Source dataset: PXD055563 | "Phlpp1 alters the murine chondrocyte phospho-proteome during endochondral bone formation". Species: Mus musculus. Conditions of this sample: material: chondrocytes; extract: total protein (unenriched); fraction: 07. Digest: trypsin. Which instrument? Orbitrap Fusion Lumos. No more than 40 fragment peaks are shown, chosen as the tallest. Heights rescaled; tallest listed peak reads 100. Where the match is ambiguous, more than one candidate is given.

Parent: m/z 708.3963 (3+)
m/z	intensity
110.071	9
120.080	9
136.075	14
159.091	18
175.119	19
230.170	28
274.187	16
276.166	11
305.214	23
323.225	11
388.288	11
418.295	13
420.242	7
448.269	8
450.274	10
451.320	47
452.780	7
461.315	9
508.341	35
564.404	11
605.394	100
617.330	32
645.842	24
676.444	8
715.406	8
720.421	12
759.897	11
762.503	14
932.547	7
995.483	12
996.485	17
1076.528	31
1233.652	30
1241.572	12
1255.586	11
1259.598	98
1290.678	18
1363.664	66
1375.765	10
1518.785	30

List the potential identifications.
(+304.21)-RPSSISWDGLDPGK(+304.21)
Match probability: 99%

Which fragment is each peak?
Imm-W 159.091
tag ion 305.214
y1 451.320
b1 461.315
y2 508.341
y3 605.394
b8++ 617.330
b9++ 645.842
b4-NH3 715.406
y4 720.421
b11++ 759.897
b6 932.547
b8 1233.652
b9 1290.678
b11 1518.785

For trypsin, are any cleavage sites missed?
It has none.

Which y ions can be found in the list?
y1, y2, y3 and y4.